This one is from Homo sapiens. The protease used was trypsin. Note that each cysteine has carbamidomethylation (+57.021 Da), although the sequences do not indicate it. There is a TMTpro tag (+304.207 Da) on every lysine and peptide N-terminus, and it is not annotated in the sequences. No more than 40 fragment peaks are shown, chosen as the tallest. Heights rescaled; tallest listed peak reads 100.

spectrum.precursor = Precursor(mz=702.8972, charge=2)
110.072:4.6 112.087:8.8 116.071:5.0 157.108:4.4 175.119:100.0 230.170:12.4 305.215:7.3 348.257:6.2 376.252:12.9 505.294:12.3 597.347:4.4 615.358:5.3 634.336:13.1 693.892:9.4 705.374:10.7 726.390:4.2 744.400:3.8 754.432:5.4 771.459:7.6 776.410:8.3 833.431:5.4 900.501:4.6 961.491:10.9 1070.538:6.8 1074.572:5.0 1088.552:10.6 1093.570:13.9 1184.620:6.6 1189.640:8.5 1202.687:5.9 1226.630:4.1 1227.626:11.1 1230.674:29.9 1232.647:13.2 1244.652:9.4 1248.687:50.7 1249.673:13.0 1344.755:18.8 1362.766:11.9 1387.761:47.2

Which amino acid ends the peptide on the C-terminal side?
R, that is, arginine.

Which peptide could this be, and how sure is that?
AEEAAGQLRR, firm, 99%

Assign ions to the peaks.
immonium R-17 = 112.087, y1-18 = 157.108, y1 = 175.119, intact tag = 305.215, a1 = 348.257, b1 = 376.252, b2 = 505.294, b3 = 634.336, parent-18^2+ = 693.892, b4 = 705.374, y7-17 = 754.432, y7 = 771.459, b5 = 776.410, b6 = 833.431, y8 = 900.501, b7 = 961.491, b8 = 1074.572, a9 = 1202.687, b9 = 1230.674

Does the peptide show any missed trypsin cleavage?
n = 1; after R9.

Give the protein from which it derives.
Retinol dehydrogenase 14 (RDH14, Q9HBH5), residues 80 to 89.